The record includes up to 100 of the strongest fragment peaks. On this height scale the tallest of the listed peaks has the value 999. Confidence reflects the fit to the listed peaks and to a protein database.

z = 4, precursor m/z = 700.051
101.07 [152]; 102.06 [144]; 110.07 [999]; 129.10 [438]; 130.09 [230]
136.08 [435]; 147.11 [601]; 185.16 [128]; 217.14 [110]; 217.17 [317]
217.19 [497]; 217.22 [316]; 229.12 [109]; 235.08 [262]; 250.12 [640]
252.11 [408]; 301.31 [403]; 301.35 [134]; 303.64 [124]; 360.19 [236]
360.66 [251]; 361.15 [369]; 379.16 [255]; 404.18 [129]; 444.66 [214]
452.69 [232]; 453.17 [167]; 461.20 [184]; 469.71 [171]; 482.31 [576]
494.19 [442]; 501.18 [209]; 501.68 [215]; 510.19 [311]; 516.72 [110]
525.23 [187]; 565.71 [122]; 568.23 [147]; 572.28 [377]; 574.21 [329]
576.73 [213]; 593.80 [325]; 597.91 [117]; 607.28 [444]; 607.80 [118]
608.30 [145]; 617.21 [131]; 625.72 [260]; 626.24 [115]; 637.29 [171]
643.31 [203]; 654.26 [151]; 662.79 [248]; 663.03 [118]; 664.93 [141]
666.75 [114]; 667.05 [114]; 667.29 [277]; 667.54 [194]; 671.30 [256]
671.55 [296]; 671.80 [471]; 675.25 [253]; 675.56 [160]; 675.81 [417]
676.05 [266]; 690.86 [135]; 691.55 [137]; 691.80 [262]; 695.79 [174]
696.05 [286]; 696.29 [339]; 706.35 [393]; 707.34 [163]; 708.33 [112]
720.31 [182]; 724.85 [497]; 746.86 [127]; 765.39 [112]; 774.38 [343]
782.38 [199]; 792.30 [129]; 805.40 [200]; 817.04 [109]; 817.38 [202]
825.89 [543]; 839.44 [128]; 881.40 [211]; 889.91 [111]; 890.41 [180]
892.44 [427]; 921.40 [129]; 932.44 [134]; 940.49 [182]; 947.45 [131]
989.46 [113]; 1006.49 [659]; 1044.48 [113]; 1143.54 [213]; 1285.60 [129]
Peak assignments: 147.11 is y1+; 250.12 is y2+; 379.16 is y3+; 494.19 is y4+; 607.28 is y5+; 706.35 is y6+; 805.40 is y7+; 892.44 is y8+; 1006.49 is y9+; 1143.54 is y10+; 572.28 is y10++; 607.80 is y11++; 1285.60 is y12+; 643.31 is y12++; 724.85 is y13++; 774.38 is y14++; 825.89 is y15++; 889.91 is y16++; 252.11 is b2+; 453.17 is b7++; 510.19 is b8++; 574.21 is b9++; 625.72 is b10++; 675.25 is b11++; 792.30 is b13++; 597.91 is b15+++; 664.93 is b17+++; 129.10 is y1-H2O+; 130.09 is y1-NH3+; 361.15 is y3-H2O+; 989.46 is y9-NH3+; 765.39 is y14-H2O++; 817.38 is y15-NH3++; 881.40 is y16-NH3++; 235.08 is b2-NH3+; 303.64 is b5-H3PO4++; 720.31 is b6-H3PO4+; 360.66 is b6-H3PO4++; 404.18 is b7-H3PO4++; 921.40 is b8-H3PO4+; 461.20 is b8-H3PO4++; 501.18 is b8-H2O++; 501.68 is b8-NH3++; 525.23 is b9-H3PO4++; 565.71 is b9-NH3++; 576.73 is b10-H3PO4++; 617.21 is b10-NH3++; 666.75 is b11-NH3++; 675.56 is p-H3PO4++++; 695.79 is p-NH3++++; 229.12 is ID internal; 101.07 is Imm-Q; 102.06 is Imm-E; 110.07 is Imm-H; 136.08 is Imm-Y; 608.30 is y11++ isotope; 675.81 is p-H3PO4++++ isotope; 890.41 is y16++ isotope
Match: NHRES[Phospho]NSNQCVYAAHNSVVIDECK, fairly high, 95%
Mods: phosphorylation on S5 | Molecular formula: C110H174N37O43PS2 | Calculated mass: 2796.1745 Da | Share of listed intensity explained: 63% | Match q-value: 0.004 | Precursor neutral mass: 2796.175 Da | Order not shown by the fragments: N1-H2, R3-S7

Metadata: Organism(s): Mus musculus. Conditions of this sample: strain: C57BL/10J; extract: SDS lysate, MED FASP LysC and trypsin digest. The protease used was trypsin. The instrument in this experiment was Q Exactive HF; ions were fragmented by HCD.